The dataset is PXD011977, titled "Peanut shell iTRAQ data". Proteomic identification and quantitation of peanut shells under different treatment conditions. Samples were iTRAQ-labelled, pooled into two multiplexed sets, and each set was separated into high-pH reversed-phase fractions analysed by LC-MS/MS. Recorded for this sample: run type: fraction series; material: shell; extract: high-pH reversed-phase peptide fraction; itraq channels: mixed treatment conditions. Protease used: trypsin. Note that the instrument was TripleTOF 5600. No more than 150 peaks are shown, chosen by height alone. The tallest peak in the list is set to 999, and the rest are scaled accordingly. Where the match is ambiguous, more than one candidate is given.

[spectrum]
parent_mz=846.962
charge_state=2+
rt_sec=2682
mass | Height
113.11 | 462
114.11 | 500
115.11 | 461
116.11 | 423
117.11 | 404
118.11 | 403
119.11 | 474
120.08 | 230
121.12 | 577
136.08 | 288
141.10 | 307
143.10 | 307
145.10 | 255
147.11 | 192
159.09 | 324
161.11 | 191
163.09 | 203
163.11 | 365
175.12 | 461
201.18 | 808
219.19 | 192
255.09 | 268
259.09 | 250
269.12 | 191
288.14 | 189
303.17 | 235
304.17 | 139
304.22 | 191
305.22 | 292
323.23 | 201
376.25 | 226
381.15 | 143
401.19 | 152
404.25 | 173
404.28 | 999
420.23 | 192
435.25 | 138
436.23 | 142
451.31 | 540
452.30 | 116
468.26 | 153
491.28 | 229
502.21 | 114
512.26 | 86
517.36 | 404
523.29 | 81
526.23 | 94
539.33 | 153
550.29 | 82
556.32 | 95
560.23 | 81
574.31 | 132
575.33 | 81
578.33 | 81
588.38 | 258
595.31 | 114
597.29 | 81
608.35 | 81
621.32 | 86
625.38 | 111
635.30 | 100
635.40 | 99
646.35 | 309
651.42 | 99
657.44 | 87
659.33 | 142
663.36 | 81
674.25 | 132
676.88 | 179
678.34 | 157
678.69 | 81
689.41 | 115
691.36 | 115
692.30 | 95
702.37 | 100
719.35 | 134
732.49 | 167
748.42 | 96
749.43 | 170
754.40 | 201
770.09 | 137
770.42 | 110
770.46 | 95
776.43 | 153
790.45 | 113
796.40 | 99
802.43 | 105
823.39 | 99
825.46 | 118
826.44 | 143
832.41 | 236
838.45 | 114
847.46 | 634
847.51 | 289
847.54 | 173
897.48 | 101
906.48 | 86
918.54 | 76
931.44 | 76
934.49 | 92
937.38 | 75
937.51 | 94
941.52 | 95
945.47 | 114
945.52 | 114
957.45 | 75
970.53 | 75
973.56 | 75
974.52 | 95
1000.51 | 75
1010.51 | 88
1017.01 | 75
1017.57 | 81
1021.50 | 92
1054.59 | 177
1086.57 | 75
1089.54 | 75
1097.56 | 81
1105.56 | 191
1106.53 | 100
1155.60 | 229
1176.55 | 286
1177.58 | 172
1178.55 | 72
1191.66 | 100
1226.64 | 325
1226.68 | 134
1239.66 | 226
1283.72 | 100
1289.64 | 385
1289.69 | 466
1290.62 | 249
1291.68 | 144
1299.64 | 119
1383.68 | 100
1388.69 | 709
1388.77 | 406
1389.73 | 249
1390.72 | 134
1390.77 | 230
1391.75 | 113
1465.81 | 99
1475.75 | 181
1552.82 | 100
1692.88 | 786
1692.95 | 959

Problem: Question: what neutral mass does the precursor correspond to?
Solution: It is 1691.909 Da, since (m/z − 1.00728) × 2 gives that value.

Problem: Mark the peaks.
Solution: 404.28 -> b1; 121.12 -> reporter; 114.11 -> reporter; 119.11 -> reporter; 113.11 -> reporter; 115.11 -> reporter; 175.12 -> y1; 116.11 -> reporter; 117.11 -> reporter; 517.36 -> b2; 118.11 -> reporter; 1289.64 -> y11; 646.35 -> y5; 1176.55 -> y10; 832.41 -> y7; 303.17 -> y2; 1390.77 -> b10; 838.45 -> precursor-NH3(2+); 945.52 -> y8; 918.54 -> b6

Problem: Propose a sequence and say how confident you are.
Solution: [+304.2054]-VIAC[+57.0215]IGETLEQR
Probability: 0.99
Other possibilities: n/a

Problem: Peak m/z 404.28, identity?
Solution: m/z 404.28 = b1; the first residue (V), charge 1+.

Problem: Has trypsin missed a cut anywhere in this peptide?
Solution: No missed cleavages.

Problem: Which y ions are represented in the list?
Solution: y1, y2, y5, y7, y8, y10 and y11.

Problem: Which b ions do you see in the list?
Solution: b1, b2, b6 and b10.